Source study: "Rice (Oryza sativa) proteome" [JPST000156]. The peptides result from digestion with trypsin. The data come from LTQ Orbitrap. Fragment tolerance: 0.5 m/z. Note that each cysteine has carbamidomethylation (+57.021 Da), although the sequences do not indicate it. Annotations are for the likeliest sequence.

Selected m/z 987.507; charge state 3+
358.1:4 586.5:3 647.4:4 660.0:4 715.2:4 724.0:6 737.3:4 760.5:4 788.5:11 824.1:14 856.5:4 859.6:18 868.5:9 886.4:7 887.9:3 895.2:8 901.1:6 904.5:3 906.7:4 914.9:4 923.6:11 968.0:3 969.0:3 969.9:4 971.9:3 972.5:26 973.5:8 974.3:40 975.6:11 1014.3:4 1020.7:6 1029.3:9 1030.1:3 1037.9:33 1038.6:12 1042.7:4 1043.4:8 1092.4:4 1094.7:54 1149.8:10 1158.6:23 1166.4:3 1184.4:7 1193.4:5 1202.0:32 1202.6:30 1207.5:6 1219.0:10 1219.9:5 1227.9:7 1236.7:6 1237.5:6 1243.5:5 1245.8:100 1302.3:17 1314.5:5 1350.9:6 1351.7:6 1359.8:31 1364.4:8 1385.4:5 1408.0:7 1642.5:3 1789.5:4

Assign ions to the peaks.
{"y6": 647.4, "y7 +L": 760.5, "y9 +PD": 972.5, "y11^2 +KA": 586.5, "y12^2 +F": 660.0, "y13^2 +Q": 724.0, "y14^2 +E": 788.5, "y15^2 +A": 824.1, "y16^2 +A": 859.6, "y17^2 +Q": 923.6, "y18^2 +T": 974.3, "y19^2 +Q": 1037.9, "y20^2 +L": 1094.7, "y21^2 +Q": 1158.6, "y22^2 +S": 1202.0, "y23^2 +S": 1245.8, "y24^2 +L": 1302.3, "y25^2 +D": 1359.8, "b3 +IED": 358.1, "b8": 886.4, "b9 +Q": 1014.3, "b11 +TQ": 1243.5, "b12 +A": 1314.5, "b25^2": 1364.4, "b26^2 +S": 1408.0, "y21-18^2": 1149.8, "y23-18^2": 1236.7, "y24^3 or b8-18": 868.5, "y19-18^2 or y19-17^2": 1029.3, "y10 or b19^2": 1043.4, "y9 isotope": 973.5}

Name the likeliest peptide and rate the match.
IEDLSSQLQTQAAEQFKAPDLSNVISK
Posterior probability: 0.99

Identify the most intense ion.
The peak at m/z 1245.8 is assigned to y23^2, which represents the last 23 residues (SSQLQTQAAEQFKAPDLSNVISK), charge 2+.

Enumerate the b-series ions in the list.
b3, b8, b9, b11, b12, b25 and b26.

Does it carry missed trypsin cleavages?
1 altogether: after K17.